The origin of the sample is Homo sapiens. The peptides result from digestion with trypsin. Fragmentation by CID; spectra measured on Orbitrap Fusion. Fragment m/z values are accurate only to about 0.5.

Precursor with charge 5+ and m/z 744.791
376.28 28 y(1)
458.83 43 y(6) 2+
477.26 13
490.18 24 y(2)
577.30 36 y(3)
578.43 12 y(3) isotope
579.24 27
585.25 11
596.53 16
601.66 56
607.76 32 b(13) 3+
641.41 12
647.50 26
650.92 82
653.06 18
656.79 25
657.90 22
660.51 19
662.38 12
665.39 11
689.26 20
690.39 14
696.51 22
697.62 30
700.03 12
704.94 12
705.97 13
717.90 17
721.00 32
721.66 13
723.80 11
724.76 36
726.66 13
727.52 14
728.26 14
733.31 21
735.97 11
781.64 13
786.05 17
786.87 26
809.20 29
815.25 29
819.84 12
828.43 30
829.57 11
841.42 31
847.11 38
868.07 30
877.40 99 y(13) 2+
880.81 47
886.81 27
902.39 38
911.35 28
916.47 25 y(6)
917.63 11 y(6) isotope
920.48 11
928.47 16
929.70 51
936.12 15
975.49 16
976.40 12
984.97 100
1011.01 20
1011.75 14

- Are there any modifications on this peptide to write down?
  Yes: a TMT 6/10/11-plex tag on the N-terminus and a TMT 6/10/11-plex tag on K27.

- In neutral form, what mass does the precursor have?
  Taking the proton mass 1.00728 off the m/z and then multiplying by 5 gives 3718.919 Da.

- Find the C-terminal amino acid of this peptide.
  K (lysine).

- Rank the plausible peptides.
  (tmt)-FNVLHWHIVDDQSFPYQSITFPELSNK(tmt)
ID confidence: 0.99
Could also be: nothing close

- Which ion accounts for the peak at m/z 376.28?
  The peak at m/z 376.28 comes from y(1), that is, the last residue (K), charge 1+.

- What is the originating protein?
  Beta-hexosaminidase subunit beta (HEXB, P07686), residues 231 to 257.

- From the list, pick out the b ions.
  b13.

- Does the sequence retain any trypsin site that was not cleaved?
  No, none.